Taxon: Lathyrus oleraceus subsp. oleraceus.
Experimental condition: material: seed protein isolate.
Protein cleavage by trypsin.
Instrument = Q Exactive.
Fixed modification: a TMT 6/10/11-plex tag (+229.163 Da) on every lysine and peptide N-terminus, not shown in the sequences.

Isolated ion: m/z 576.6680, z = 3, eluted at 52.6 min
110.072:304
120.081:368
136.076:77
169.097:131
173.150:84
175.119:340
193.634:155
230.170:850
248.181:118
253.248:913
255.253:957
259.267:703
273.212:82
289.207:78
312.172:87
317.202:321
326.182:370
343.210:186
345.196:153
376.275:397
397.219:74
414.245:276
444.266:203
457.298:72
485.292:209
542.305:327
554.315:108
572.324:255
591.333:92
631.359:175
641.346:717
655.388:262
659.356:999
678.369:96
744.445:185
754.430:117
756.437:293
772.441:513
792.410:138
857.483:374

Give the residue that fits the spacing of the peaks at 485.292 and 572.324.
Observed 87.032, residue mass 87.032, matched to serine (S).

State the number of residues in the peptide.
The peptide has 15 residues.

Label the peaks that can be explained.
175.119 = y1 +R, 343.210 = y3 +PA, 414.245 = y4 +A, 542.305 = y5 +Q, 655.388 = y6 +I, 756.437 = y7 +T, 857.483 = y8 +T, 317.202 = b1 +S, 485.292 = b3 +PA, 572.324 = b4 +S, 659.356 = b5 +S, 772.441 = b6 +L, 326.182 = y3-NH3, 397.219 = y4-NH3, 554.315 = b4-H2O, 641.346 = b5-H2O, 754.430 = b6-H2O, 289.207 = a1, 457.298 = a3, 631.359 = a5, 744.445 = a6, 169.097 = PA internal, 230.170 = tag ion

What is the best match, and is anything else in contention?
SPASSLVTTIQAPAR, 99%